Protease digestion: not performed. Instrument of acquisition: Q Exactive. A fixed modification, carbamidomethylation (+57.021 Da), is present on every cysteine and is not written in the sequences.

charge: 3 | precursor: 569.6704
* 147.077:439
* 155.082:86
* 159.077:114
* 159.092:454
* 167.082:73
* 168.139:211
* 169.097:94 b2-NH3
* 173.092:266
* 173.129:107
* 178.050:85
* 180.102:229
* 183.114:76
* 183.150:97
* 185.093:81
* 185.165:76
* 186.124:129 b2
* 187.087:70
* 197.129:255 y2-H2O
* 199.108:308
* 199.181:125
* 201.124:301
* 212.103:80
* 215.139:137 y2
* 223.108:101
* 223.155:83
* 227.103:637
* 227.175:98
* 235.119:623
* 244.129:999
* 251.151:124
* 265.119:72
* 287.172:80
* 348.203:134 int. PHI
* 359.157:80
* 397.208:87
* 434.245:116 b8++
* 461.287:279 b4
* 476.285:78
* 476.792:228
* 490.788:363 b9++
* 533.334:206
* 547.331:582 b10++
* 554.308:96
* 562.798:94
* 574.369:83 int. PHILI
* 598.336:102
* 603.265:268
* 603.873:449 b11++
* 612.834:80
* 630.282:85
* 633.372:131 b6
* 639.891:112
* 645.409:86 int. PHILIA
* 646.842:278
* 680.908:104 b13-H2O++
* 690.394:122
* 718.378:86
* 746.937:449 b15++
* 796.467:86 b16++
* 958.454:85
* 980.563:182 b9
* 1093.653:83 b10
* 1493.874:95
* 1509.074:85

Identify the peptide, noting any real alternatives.
GKKFTAPHILIATGGVP
Match probability: 99%

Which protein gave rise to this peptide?
Glutathione reductase, mitochondrial (Gsr, P47791, Mus musculus), residues 166 to 182.

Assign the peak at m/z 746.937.
Assignment for m/z 746.937: b15++, i.e. the first 15 residues (GKKFTAPHILIATGG), charge 2+.

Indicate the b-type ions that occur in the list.
b2, b4, b6, b8, b9, b10, b11, b15 and b16.